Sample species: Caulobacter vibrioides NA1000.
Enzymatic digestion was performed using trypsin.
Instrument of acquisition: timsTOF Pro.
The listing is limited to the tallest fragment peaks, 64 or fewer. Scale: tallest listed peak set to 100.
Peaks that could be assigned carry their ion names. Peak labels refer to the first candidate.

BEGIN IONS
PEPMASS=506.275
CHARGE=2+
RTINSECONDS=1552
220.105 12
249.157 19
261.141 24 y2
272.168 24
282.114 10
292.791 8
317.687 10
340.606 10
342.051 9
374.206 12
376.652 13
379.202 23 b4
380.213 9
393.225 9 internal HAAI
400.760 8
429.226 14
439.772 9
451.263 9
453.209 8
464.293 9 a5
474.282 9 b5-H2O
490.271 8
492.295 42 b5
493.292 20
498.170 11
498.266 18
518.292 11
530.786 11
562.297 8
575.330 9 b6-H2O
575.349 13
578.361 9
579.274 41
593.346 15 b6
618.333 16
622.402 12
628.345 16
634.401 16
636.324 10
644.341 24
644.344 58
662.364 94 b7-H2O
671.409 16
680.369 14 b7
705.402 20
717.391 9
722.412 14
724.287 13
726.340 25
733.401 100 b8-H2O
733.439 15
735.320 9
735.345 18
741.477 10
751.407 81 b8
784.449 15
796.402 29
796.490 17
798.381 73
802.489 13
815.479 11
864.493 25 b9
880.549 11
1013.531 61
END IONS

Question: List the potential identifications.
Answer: VHAAITSAIE
Confidence: secure